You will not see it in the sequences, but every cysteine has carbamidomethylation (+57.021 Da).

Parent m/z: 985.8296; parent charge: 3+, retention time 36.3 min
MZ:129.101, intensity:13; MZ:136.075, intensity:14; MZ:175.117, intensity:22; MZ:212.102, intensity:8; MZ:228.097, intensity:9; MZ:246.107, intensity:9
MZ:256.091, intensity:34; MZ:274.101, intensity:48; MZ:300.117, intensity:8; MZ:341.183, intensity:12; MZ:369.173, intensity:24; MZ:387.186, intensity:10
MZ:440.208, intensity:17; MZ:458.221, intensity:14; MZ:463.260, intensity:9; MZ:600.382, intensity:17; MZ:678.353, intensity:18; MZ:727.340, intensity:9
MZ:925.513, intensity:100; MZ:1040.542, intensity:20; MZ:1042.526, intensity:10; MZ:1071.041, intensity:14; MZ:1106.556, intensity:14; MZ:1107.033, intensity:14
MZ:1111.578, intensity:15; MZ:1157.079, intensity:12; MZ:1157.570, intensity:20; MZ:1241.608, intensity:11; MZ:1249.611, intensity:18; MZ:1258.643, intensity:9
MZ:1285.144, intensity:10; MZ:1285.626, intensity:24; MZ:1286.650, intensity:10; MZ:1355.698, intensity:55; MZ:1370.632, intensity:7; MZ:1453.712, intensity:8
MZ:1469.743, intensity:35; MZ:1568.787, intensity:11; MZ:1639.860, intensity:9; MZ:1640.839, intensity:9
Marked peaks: y1 +R at 175.117, y5 at 600.382, y8 +PNN at 925.513, y8++ at 463.260, y9 +D at 1040.542, y10 +A at 1111.578, y11 +F at 1258.643, y12 +P at 1355.698, y12++ at 678.353, y13 +N at 1469.743, y14 +V at 1568.787, y15 +A at 1639.860, y19++ at 1042.526, y20++ +G at 1071.041, y21++ +A at 1106.556, y22++ +T at 1157.079, y24++ +GQ at 1249.611, y25++ +A at 1285.144, b3 +DGT at 274.101, b4 +L at 387.186, b5 +A at 458.221, y11-NH3 at 1241.608, b3-H2O at 256.091, b4-H2O at 369.173, b5-H2O at 440.208, b15-NH3 at 1370.632, a3 at 246.107, internal-NP at 212.102
Candidate sequences:
#1 DGTLAGQTAGSQTQAVNPFADPNNPLSKR (confidence 0.90)
Molecular formula: C124H199N39O45
Precursor error: +6.3 ppm
Cleavages seen: 17 of 28

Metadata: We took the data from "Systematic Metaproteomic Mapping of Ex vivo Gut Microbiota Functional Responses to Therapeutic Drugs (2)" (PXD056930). The sample: organism: human gut metagenome; material: feces (ex vivo cultured gut microbiota). The digestion used trypsin. MS2 spectra: HCD, acquired on Orbitrap Exploris 480.